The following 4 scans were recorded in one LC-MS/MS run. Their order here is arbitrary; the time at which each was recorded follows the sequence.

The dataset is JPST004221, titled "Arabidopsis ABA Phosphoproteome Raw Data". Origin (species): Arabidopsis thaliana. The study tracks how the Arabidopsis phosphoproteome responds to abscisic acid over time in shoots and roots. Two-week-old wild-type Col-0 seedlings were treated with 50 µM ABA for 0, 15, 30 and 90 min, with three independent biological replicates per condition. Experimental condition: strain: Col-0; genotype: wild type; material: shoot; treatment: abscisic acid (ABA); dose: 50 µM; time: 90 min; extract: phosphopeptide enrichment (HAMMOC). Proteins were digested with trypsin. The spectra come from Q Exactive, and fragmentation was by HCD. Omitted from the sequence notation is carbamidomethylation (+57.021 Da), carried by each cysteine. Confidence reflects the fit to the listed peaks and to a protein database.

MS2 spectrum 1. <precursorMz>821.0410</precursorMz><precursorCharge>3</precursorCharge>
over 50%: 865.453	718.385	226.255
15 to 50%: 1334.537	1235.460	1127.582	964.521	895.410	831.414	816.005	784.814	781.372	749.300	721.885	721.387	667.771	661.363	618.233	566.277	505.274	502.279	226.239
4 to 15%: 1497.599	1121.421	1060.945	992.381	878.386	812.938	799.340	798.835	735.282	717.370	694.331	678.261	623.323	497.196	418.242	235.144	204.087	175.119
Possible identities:
#1 SFHSM[Oxidation]AADEENVYVFGGVSATAR (0.99)
Fragment ions:
865.453 y9
718.385 y8
1127.582 y11
667.771 b12(2+)
964.521 y10
618.233 b11(2+)
749.300 b13(2+)
1235.460 b11
1334.537 b12
505.274 y5
661.363 y7
1121.421 b10
992.381 b9
799.340 b8-CH4SO
418.242 y4
175.119 y1
798.835 b14(2+)
1497.599 b13
Elution time: 76.0 minutes

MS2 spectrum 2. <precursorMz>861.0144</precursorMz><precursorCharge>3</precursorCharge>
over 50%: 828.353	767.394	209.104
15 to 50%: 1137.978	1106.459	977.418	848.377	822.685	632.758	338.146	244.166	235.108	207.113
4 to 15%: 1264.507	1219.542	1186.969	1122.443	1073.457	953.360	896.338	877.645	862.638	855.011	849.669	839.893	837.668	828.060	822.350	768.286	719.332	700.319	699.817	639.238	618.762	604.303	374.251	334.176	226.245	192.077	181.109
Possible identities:
#1 AHEGEDEGAGLS[Phospho]ELEEEDDDAKR (0.99)
Fragment ions:
828.353 precursor-H3PO4(3+)
209.104 b2
1106.459 y9
977.418 y8
632.758 b13-H3PO4(2+)
338.146 b3
1137.978 y21-H3PO4(2+)
848.377 y7
953.360 b10
896.338 b9
719.332 y6
1186.969 y21(2+)
1073.457 y20-H3PO4(2+)
1264.507 b13-H3PO4
1219.542 y10
855.011 precursor-H2O(3+)
181.109 a2
374.251 y3
639.238 b6
604.303 y5
768.286 b7
1122.443 y20(2+)
Elution time: 55.7 minutes

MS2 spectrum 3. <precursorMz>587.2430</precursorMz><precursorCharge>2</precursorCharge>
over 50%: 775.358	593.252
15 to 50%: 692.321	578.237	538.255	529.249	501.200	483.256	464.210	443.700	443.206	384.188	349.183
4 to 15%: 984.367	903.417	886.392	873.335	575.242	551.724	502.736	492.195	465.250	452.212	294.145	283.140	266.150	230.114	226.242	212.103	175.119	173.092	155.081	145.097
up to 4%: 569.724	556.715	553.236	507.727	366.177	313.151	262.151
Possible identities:
#1 ATQT[Phospho]VEDSSR (0.99)
Fragment ions:
593.252 y5
775.358 y7-H3PO4
538.255 precursor-H3PO4(2+)
384.188 b4-H3PO4
483.256 b5-H3PO4
692.321 y6
578.237 precursor-H2O(2+)
464.210 y4
349.183 y3
501.200 y8(2+)
903.417 y8-H3PO4
173.092 b2
145.097 a2
212.103 TQ-H2O internal
283.140 b3-H2O
452.212 y8-H3PO4(2+)
492.195 y8-H2O(2+)
155.081 b2-H2O
502.736 y9-H3PO4(2+)
873.335 y7
551.724 y9(2+)
984.367 y8-NH3
575.242 y5-H2O
175.119 y1
230.114 TQ internal
262.151 y2
Elution time: 18.1 minutes

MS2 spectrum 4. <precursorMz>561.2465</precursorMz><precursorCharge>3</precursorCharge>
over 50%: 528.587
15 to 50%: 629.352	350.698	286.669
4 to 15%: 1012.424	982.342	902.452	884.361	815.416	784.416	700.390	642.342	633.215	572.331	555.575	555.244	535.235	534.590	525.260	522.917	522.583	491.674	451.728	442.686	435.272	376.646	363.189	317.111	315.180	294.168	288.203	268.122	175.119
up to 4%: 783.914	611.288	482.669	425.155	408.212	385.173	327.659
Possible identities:
#1 RHS[Phospho]GDFSDAGHFLR (0.99)
Fragment ions:
528.587 precursor-H3PO4(3+)
629.352 y5
350.698 y6(2+)
286.669 y4(2+)
435.272 y3
491.674 b8(2+)
700.390 y6
815.416 y7
315.180 y5(2+)
535.235 b5-H3PO4
572.331 y4
884.361 b8-H3PO4
294.168 b2
902.452 y8
175.119 y1
442.686 b8-H3PO4(2+)
317.111 b5(2+)
633.215 b5
555.575 precursor-NH3(3+)
982.342 b8
363.189 b3-H3PO4
555.244 precursor-H2O(3+)
1012.424 b10-H3PO4
288.203 y2
451.728 y8(2+)
525.260 y9(2+)
268.122 b5-H3PO4(2+)
408.212 y7(2+)
482.669 b8-H2O(2+)
611.288 y11(2+)
385.173 b7-H3PO4(2+)
425.155 b7-H2O(2+)
Elution time: 45.0 minutes